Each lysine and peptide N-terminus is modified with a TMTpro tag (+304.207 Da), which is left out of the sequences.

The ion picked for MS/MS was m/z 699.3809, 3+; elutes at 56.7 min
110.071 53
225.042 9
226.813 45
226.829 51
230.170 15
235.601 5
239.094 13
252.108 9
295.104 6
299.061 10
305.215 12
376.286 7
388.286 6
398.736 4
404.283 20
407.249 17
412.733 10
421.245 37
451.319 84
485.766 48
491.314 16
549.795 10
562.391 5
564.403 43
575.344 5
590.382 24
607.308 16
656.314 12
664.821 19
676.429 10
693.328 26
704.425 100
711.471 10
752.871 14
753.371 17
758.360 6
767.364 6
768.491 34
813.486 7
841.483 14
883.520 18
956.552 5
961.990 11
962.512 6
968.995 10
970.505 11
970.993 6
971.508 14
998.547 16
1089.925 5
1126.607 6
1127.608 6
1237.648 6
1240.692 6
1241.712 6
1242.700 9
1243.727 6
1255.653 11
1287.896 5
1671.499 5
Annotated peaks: 451.319 y1, 564.403 y2, 711.471 y3, 768.491 y4, 883.520 y5, 998.547 y6, 1126.607 y7, 1255.653 y8, 404.283 b1, 491.314 b2, 590.382 b3, 704.425 b4, 841.483 b5, 421.245 b5^2+, 485.766 b6^2+, 549.795 b7^2+, 607.308 b8^2+, 664.821 b9^2+, 693.328 b10^2+, 412.733 b5-17^2+, 656.314 b9-17^2+, 758.360 b11-17^2+, 376.286 a1, 562.391 a3, 676.429 a4, 813.486 a5, 252.108 int. NH, 110.071 Imm-H, 305.215 tag ion, 1127.608 y7 isotope
Proposed peptides:
  VSVNHEQDDGFIK (99%)
Mods: only the fixed ones
Precursor mass error: +0.6 ppm
Explained intensity: 67%
Bonds covered: 12 of 12
Taxon: Bdellovibrio bacteriovorus
Measured neutral mass: 2095.121 Da

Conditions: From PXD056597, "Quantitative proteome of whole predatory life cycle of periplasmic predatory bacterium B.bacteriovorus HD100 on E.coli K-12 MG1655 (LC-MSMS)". organism=Bdellovibrio bacteriovorus HD100. Enzyme: trypsin. Mass spectrometer used: Orbitrap Fusion Lumos.